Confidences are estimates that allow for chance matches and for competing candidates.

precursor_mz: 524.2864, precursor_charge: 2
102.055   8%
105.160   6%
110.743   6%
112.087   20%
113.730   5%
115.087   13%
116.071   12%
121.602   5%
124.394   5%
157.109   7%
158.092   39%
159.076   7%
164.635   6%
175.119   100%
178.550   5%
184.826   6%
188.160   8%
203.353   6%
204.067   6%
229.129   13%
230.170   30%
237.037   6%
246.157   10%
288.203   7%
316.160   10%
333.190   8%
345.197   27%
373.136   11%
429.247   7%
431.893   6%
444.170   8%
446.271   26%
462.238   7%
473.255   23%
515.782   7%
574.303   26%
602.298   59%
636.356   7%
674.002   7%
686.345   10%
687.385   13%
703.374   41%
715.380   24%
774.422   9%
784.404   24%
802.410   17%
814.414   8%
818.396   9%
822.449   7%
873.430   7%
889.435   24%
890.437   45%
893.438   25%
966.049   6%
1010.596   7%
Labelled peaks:
175.119	y1
246.157	y2
333.190	y3
446.271	y4
703.374	y6
345.197	b1
473.255	b2
602.298	b3
715.380	b4
802.410	b5
157.109	y1-H2O
158.092	y1-NH3
229.129	y2-NH3
316.160	y3-NH3
429.247	y4-NH3
686.345	y6-NH3
784.404	b5-H2O
574.303	a3
687.385	a4
774.422	a5
159.076	int(SA)
102.055	imm(E)
112.087	imm(R-NH3)
230.170	cleaved tag
Possible identities: {"[+229.1629]-DQELSAR": "99%"}
Modified residues: a TMT 6/10/11-plex tag on the N-terminus; Formula: C40[13C]4H75N12[15N]O16; Theoretical neutral mass: 1046.5559 Da; Observed mass: 1046.558 Da

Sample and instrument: The sample material stems from Oryctolagus cuniculus. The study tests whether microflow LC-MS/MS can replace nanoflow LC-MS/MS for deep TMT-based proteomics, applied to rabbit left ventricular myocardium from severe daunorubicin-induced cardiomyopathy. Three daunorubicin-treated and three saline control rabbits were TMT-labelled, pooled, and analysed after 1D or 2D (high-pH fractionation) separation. The sample: strain: New Zealand White; material: left ventricular myocardium; tmt channels: daunorubicin-treated and saline control, 3 animals each. Digestion: trypsin. Data were collected with HCD fragmentation on Q Exactive.